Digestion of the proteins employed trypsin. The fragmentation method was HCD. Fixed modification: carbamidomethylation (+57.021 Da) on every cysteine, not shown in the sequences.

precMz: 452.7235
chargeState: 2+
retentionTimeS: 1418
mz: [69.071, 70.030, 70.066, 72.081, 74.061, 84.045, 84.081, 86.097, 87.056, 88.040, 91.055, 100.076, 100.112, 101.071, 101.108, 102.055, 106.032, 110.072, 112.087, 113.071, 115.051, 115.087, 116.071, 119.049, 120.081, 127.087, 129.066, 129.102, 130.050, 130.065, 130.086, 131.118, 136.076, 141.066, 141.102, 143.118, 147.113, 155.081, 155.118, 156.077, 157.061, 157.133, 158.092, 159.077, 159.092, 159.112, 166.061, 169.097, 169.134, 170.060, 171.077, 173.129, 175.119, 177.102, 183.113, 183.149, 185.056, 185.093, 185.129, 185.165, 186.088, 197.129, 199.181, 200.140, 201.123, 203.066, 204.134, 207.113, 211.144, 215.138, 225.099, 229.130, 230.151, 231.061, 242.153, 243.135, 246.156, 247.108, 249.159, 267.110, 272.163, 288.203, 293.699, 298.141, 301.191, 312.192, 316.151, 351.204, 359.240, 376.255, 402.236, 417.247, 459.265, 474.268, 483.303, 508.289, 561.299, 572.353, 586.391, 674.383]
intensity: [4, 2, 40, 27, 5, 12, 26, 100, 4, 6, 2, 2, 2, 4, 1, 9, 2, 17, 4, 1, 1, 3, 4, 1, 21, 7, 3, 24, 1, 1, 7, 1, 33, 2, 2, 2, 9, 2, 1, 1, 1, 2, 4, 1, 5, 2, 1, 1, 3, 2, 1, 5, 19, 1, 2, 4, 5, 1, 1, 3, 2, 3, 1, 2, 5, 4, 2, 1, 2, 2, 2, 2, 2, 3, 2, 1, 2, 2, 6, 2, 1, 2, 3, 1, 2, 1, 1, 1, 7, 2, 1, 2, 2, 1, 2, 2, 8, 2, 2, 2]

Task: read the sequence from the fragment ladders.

With m/z 452.7235 and charge 2+, the precursor has a neutral mass of 903.432 Da.

The y-ion series, read from the C-terminus, with a start of 19.018 (water plus a proton):
y1 175.119: +156.101 = R
y2 246.156: +71.037 = A
y3 359.240: +113.084 = L/I
y4 474.268: +115.028 = D
y5 561.299: +87.031 = S
y6 674.383: +113.084 = L/I
From the end of the y ladder to the whole peptide (MH+): 230.06 = perhaps D + D

That gives [230.06]LSDLAR; these steps do not settle the rest. Leu and Ile weigh the same, so both are written L.

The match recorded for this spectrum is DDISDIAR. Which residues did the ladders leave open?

- DD: calculated 230.054, observed 230.06
Calculated mass 903.430 Da; observed 903.432 Da.

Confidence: firm, 99%
Marked peaks: L/I immonium at 86.097, y1 at 175.119, y5 at 561.299, y3 at 359.240, a1 at 88.040, a2 at 203.066, y1-17 at 158.092, R-17 immonium at 112.087, b2 at 231.061, y2-17 at 229.130, y6 at 674.383, y2 at 246.156, y4 at 474.268, a3 at 316.151